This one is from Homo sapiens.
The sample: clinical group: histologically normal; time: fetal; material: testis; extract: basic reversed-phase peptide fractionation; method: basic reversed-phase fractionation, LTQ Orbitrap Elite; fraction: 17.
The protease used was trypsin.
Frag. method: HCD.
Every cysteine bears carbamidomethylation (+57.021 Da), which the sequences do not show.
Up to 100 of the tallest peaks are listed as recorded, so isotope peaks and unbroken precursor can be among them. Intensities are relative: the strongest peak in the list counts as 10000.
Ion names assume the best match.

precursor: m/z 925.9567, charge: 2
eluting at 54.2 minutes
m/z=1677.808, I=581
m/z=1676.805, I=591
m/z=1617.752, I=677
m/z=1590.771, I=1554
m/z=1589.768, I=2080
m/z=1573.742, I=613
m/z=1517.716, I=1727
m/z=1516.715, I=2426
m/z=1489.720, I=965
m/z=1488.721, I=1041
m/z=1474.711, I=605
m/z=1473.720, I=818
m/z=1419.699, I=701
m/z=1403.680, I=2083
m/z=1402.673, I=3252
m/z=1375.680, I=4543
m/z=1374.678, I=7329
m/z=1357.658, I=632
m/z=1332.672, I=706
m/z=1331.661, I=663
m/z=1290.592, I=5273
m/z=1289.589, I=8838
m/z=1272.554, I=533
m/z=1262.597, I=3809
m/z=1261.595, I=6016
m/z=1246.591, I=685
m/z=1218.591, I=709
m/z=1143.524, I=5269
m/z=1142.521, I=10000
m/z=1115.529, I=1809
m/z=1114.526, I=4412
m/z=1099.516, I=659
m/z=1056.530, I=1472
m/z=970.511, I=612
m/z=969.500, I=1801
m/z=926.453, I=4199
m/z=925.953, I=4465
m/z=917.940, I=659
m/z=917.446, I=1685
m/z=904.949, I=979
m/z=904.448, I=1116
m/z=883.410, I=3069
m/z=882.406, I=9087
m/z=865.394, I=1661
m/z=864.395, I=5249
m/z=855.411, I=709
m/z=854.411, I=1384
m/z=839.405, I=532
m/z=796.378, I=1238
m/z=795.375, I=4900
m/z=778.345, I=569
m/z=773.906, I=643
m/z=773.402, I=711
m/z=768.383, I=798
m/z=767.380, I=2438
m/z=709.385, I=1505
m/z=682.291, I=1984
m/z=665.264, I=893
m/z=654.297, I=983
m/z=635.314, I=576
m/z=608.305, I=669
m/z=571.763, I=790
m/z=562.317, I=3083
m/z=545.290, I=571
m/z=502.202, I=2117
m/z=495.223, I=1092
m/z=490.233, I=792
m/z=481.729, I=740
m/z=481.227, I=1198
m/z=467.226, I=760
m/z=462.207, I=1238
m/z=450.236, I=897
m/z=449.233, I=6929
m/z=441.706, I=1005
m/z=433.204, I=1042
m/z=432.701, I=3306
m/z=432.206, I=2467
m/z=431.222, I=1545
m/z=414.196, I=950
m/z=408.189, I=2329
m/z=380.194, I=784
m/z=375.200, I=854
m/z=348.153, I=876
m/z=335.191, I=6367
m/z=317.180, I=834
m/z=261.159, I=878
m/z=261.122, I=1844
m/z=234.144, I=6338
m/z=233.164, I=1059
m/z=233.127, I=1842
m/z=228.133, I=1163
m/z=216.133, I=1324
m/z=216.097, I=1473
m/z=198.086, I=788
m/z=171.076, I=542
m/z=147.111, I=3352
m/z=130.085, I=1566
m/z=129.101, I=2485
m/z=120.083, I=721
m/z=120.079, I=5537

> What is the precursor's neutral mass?
Applying (m/z − 1.00728) × 2 yields 1849.899 Da.

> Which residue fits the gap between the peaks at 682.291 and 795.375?
Gap of 113.084 observed, consistent with residue mass 113.084 for leucine or isoleucine (L/I).

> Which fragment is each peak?
y1 +K: 147.111
y2 +S: 234.144
y3 +T: 335.191
y4 +N: 449.233
y5 +I: 562.317
y6 +F: 709.385
y8 +PY: 969.500
y9 +S: 1056.530
y11 +YI: 1332.672
y13++ +RG: 773.402
b3 +(+43.01)-FDR: 462.207
b5 +GY: 682.291
b6 +I: 795.375
b7 +S: 882.406
b7++: 441.706
b8++ +P: 490.233
b9 +Y: 1142.521
b9++: 571.763
b10 +F: 1289.589
b11 +I: 1402.673
b12 +N: 1516.715
b13 +T: 1617.752
y1-H2O: 129.101
y1-NH3: 130.085
y2-H2O: 216.133
y3-H2O: 317.180
y4-H2O: 431.222
y4-NH3: 432.206
y5-NH3: 545.290
b4-NH3: 502.202
b5-NH3: 665.264
b6-NH3: 778.345
b7-H2O: 864.395
b7-H2O++: 432.701
b8-H2O++: 481.227
b10-NH3: 1272.554
a5: 654.297
a6: 767.380
a7: 854.411
a9: 1114.526
a10: 1261.595
a11: 1374.678
a12: 1488.721
a13: 1589.768
parent-NH3++: 917.446
parent++: 925.953
int(NT-H2O): 198.086
int(NT): 216.097
int(IN): 228.133
int(PY-CO): 233.127
int(FI-CO): 233.164
int(PY): 261.122
int(FI): 261.159
int(SPY): 348.153
int(FIN): 375.200
int(PYF): 408.189
int(SPYF): 495.223
int(PYFIN): 635.314
immonium F: 120.079
b7-H2O++ iso1: 433.204
y4 iso1: 450.236
b8-H2O++ iso1: 481.729
a6 iso1: 768.383
y13++ iso1: 773.906
b6 iso1: 796.378
a7 iso1: 855.411
b7-H2O iso1: 865.394
b7 iso1: 883.410
parent-NH3++ iso1: 917.940
parent++ iso1: 926.453
y8 iso1: 970.511
a9 iso1: 1115.529
b9 iso1: 1143.524
a10 iso1: 1262.597
b10 iso1: 1290.592
a11 iso1: 1375.680
b11 iso1: 1403.680
a12 iso1: 1489.720
b12 iso1: 1517.716
a13 iso1: 1590.771

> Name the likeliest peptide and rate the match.
- (+43.01)-FDRGYISPYFINTSK: secure, 99%

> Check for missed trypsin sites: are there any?
Yes; the enzyme missed 1, after R3.

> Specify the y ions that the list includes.
y1, y2, y3, y4, y5, y6, y8, y9, y11 and y13.

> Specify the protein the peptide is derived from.
60 kDa heat shock protein, mitochondrial (HSPD1, P10809), residues 219 to 233.